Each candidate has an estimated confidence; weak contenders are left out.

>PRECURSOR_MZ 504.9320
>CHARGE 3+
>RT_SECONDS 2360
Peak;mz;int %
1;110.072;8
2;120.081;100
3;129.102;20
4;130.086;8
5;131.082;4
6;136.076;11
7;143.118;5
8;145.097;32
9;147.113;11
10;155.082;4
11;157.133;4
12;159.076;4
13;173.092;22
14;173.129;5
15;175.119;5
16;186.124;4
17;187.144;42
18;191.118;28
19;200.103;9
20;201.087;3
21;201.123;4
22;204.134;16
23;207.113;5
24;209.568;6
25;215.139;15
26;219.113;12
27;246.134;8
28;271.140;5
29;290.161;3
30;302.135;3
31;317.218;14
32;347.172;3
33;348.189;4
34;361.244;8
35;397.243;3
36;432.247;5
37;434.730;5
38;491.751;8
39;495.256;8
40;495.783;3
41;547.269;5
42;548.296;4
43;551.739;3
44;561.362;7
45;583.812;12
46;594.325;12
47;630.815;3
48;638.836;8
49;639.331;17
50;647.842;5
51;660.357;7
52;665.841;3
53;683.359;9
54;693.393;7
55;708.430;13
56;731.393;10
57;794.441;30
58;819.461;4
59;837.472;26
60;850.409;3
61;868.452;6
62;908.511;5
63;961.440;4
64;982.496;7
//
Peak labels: {"147.113": "y1+ +K", "204.134": "y2+ +G", "317.218": "y3+ +L", "432.247": "y4+ +D", "547.269": "y5+ +D", "660.357": "y6+ +L", "731.393": "y7+ +A", "868.452": "y8+ +H", "434.730": "y8++", "982.496": "y9+ +N", "491.751": "y9++", "548.296": "y10++ +I", "583.812": "y11++ +A", "647.842": "y12++ +Q", "683.359": "y13++ +A", "219.113": "b2+ +FA", "347.172": "b3+ +Q", "129.102": "y1-H2O+", "130.086": "y1-NH3+", "186.124": "y2-H2O+", "638.836": "y12-H2O++", "639.331": "y12-NH3++", "191.118": "a2+", "200.103": "int AQ", "271.140": "int AQA", "110.072": "H immonium", "120.081": "F immonium"}
Peptide call: FAQAINHALDDLGK, 0.99
Modified residues: none; Calculated mass: 1511.7732 Da; Precursor error: +0.6 ppm; From protein: ABC-type transporter, periplasmic component: PAAT family (H16_A0772, Q0KDK2); Position in protein: 235-248; Protein's organism: Cupriavidus necator; Neutral mass: 1511.774 Da; Residues whose order the peaks leave open: none
Probably mixed in: TLTVVFGSGK (2+), giving b2+ 215.139, y4+ 348.189, y5+ 495.256, y6+ 594.325, y7+ 693.393, y8+ 794.441

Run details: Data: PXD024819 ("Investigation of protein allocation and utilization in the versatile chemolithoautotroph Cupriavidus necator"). In terms of species, the sample is from Cupriavidus necator H16. Recorded for this sample: strain: H16 (DSM 428); genome: GCA_000009285.2; material: whole cells; setting: chemostat steady state; medium: minimal medium, ammonium limitation (fructose carbon source); dilution rate: 0.20 per hour. Proteins were subjected to digestion with trypsin. Acquisition: HCD on Q Exactive HF.